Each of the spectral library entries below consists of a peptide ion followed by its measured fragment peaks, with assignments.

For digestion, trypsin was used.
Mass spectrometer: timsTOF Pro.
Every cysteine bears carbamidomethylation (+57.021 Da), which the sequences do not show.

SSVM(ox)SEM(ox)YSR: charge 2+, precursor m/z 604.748
258.135 41
357.177 46 b4-64
375.653 45
390.657 53
403.163 61 b4-18
438.658 43
450.173 51
451.182 43
482.157 42
487.687 37
503.214 38
512.215 47
514.692 49
517.714 40 y8(2+)
518.716 70
529.226 37
531.189 59
538.770 41
539.207 39
572.248 142 y4
587.209 37
599.796 38
683.280 50 y5-18
684.278 88
701.289 506 y5
758.286 42
770.309 230 y6-18
788.322 999 y6
788.348 55
788.394 35
798.306 100
841.359 49
844.338 156
855.340 43
871.358 790 y7-64
918.324 166 y7-17
935.353 364 y7
970.426 241 y8-64
1016.872 35
1034.431 39 y8
Est. probability: 0.99

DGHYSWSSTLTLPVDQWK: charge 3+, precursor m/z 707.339
298.178 41
310.115 107 b3
399.148 33
403.164 29
408.663 29
440.217 34 int. PVDQ
443.748 30
460.678 35 b8(2+)
473.176 69 b4
553.755 29
560.205 65 b5
569.771 27
591.252 50
599.177 29
626.289 105 int. PVDQW
642.310 31
651.799 34
661.815 35
675.348 74 y5
696.326 30
705.264 37
718.294 72 a6
746.293 121 b6
748.826 28
755.375 27 y6-17
772.398 999 y6
797.410 28
815.306 64 b7-18
833.320 71 b7
885.479 130 y7
902.336 73 b8-18
920.359 31 b8
930.460 27
986.539 129 y8
1003.383 102 b9-18
1021.395 76 b9
1117.474 43
1217.525 107 b11-18
1726.818 89
1767.661 100
Est. probability: 0.99